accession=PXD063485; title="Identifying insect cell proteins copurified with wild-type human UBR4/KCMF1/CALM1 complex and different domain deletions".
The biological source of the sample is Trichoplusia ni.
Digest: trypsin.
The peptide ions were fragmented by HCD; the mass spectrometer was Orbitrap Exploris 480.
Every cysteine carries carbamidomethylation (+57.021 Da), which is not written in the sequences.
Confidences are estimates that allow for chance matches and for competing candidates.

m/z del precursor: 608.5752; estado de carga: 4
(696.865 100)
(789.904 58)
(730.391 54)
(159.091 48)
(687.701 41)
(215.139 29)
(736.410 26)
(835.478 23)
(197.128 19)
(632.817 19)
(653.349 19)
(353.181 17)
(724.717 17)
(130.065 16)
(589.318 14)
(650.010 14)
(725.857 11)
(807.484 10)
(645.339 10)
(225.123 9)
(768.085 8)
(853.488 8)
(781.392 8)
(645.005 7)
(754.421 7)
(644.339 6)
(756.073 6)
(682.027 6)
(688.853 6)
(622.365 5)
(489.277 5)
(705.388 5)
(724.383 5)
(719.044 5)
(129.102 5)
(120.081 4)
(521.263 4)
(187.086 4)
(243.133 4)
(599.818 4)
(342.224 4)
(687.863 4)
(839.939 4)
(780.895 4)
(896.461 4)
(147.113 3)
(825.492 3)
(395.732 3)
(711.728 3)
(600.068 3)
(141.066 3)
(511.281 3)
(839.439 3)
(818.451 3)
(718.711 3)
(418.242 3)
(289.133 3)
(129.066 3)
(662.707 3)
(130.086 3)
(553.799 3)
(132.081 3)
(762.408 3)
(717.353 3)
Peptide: ELQLRNVWSQAERELFREK (very strong)
Modified residues: none
Formula: C107H171N33O32
Monoisotopic mass: 2430.2768 Da
Error: -2.1 ppm
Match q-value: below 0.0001
Protein match: Uncharacterized protein LOC113495989 isoform X1 (LOC113495989, A0A7E5VRB3)
Protein's organism: Trichoplusia ni
Residues whose order the peaks leave open: R13-E18
Peaks accounted for: 120.081 -> imm. F, 129.102 -> y1-18, 130.086 -> y1-17, 147.113 -> y1, 159.091 -> imm. W, 215.139 -> a2, 225.123 -> b2-18, 243.133 -> b2, 353.181 -> b3-18, 418.242 -> b7-18^2, 489.277 -> y7^2, 511.281 -> b8-18^2, 553.799 -> y8^2, 589.318 -> y9^2, 622.365 -> b5-18, 644.339 -> y10-18^2, 650.010 -> y15^3, 653.349 -> y10^2, 687.701 -> y16^3, 687.863 -> y11-18^2, 696.865 -> y11^2, 730.391 -> y17^3, 736.410 -> b6-18, 754.421 -> b6, 768.085 -> y18^3, 780.895 -> y12-18^2, 781.392 -> y12-17^2, 789.904 -> y12^2, 825.492 -> a7, 835.478 -> b7-18, 839.439 -> y13^2, 839.939 -> y13^2 M+1, 853.488 -> b7, 896.461 -> y14^2